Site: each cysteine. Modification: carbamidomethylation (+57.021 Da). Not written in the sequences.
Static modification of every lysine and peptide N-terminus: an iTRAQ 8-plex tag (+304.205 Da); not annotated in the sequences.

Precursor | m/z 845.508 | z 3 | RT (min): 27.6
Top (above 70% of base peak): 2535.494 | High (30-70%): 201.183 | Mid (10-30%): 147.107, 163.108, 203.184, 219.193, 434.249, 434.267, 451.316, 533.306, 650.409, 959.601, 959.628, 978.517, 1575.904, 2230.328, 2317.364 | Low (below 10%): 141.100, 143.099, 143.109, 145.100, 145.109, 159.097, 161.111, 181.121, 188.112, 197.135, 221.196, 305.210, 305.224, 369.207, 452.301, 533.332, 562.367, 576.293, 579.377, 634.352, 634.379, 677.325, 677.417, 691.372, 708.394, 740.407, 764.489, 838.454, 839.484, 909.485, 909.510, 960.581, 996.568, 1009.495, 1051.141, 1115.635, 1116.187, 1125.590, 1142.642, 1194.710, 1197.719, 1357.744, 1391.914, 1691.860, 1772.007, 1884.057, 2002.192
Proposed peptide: EVTGFASFKPVIAQK [0.99]
Mods: only the fixed ones
Chemical formula: C97[13C]21H192N27[15N]3O30
Share of listed intensity explained: 27%
Backbone bonds with an ion: 11 of 14
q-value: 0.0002
Residues the ladder does not order: G4-F5, S7-F8, P10-V11
Assigned peaks:
m/z 451.32: y1
m/z 579.38: y2
m/z 650.41: y3
m/z 959.63: y6
m/z 1391.91: y7
m/z 2002.19: y13
m/z 1051.14: y14^2+
m/z 434.25: b1
m/z 533.33: b2
m/z 634.38: b3
m/z 838.45: b5
m/z 909.51: b6
m/z 1575.90: b9
m/z 1772.01: b11
m/z 978.52: b7-H2O
m/z 1125.59: b8-H2O
m/z 305.21: cleaved tag

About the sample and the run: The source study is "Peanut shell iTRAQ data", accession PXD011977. Sample source (organism): Arachis hypogaea. Enzymatic digestion was performed using trypsin. What were the spectra measured on? TripleTOF 5600.